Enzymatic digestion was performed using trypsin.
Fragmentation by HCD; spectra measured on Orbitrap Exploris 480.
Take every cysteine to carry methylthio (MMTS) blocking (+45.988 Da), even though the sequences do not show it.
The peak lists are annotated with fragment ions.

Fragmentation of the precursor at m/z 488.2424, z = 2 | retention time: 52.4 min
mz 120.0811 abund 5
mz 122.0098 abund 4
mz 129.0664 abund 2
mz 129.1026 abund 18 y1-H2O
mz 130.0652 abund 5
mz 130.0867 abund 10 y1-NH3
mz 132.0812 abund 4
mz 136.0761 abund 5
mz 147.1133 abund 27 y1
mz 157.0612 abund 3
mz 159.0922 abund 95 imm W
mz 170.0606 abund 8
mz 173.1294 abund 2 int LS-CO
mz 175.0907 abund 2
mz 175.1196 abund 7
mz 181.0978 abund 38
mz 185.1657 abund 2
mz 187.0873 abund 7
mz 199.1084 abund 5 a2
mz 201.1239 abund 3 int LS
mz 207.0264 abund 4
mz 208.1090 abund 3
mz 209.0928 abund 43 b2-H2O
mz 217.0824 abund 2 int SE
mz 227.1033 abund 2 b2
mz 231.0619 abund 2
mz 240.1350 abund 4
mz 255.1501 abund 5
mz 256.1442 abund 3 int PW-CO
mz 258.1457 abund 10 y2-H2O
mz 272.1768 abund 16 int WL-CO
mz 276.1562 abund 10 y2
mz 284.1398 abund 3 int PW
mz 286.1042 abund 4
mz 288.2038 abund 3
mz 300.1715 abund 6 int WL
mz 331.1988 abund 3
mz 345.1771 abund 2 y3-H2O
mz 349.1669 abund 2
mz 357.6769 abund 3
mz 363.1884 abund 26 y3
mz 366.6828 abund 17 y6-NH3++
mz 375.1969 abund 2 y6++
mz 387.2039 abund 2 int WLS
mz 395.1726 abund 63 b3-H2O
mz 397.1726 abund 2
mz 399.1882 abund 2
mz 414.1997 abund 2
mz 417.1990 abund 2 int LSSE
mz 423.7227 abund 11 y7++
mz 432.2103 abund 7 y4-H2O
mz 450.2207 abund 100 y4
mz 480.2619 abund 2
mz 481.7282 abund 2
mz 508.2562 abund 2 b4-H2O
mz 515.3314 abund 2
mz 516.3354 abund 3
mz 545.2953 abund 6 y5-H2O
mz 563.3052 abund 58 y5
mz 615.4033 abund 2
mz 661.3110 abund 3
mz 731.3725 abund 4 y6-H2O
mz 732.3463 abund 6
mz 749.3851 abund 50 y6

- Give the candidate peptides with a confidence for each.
  EPWLSSEK (0.99)